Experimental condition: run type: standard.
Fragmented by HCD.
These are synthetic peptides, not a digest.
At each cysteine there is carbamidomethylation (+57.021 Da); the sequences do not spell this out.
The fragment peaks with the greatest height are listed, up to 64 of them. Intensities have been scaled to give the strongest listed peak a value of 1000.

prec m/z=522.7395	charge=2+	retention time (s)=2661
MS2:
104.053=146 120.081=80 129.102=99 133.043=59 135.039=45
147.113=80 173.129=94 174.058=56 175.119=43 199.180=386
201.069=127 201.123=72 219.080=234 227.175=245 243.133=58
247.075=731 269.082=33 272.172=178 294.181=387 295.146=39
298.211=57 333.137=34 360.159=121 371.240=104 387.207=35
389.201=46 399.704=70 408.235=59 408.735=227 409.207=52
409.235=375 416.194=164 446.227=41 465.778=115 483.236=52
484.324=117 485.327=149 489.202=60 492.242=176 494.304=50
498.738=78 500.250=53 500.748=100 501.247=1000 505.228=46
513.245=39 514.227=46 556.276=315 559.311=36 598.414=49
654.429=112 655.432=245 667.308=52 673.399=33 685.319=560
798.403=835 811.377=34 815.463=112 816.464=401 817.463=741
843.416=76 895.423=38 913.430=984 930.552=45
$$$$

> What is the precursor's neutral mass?
In daltons, 1043.464, from (m/z − 1.00728) × 2.

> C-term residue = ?
The residue is lysine (K).

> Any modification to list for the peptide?
No.

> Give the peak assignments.
imm M: 104.053
imm F: 120.081
y1-H2O: 129.102
y1: 147.113
a2: 219.080
int. IE: 243.133
b2: 247.075
y2: 294.181
b3: 360.159
y6²⁺: 399.704
y3: 409.207
b4: 489.202
int. DIEF: 505.228
p-NH3²⁺: 514.227
y4: 556.276
y5-H2O: 667.308
y5: 685.319
y6: 798.403
y7-H2O: 895.423
y7: 913.430

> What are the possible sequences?
MDIEFDFK
Estimated probability: 99%

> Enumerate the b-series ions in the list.
b2, b3 and b4.

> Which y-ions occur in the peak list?
y1, y2, y3, y4, y5, y6 and y7.